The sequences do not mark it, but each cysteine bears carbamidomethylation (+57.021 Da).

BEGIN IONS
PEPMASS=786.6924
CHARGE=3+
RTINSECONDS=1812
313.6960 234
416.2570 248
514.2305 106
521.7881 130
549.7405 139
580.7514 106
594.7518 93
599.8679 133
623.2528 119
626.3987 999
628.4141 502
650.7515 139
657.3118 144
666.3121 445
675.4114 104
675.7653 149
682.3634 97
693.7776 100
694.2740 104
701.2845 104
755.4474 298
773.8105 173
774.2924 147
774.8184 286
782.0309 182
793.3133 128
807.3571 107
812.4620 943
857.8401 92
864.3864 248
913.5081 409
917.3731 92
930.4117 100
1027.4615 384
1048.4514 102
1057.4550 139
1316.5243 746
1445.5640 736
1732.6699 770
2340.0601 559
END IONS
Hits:
- RVEDGSYGYCEETGEPIGLAR, good, 90%
Formula: C99H152N28O37S | Theoretical neutral mass: 2357.0594 Da | Backbone bonds with an ion: 9 of 20 | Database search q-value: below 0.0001 | From protein: RNA polymerase-binding transcription factor DksA (dksA, B8H0C0) | Observed mass: 2357.055 Da
Peaks accounted for:
- y4, 416.2570
- b9 2+, 514.2305
- y10 2+, 521.7881
- y6, 626.3987
- y12-H2O 2+, 657.3118
- y12 2+, 666.3121
- y7, 755.4474
- b13 2+, 773.8105
- b14-H2O 2+, 793.3133
- b7, 807.3571
- y8, 812.4620
- b15-H2O 2+, 857.8401
- b8, 864.3864
- y9, 913.5081
- b9, 1027.4615
- b19-NH3 2+, 1048.4514
- b11, 1316.5243
- b12, 1445.5640
- b15, 1732.6699

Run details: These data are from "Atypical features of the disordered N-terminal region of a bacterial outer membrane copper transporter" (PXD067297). The sample under study is from Caulobacter vibrioides NA1000. Caulobacter vibrioides strains with mutated or truncated PcoB (outer membrane copper transporter) and PcoA were compared by proteomics of periplasmic/outer membrane fractions. The study asks how the PcoB N-terminal domain affects PcoA and PcoB abundance and stability. The sample: strain: NA1000; medium: PYE. Enzymatic digestion was performed using trypsin. What were the spectra measured on? timsTOF Pro.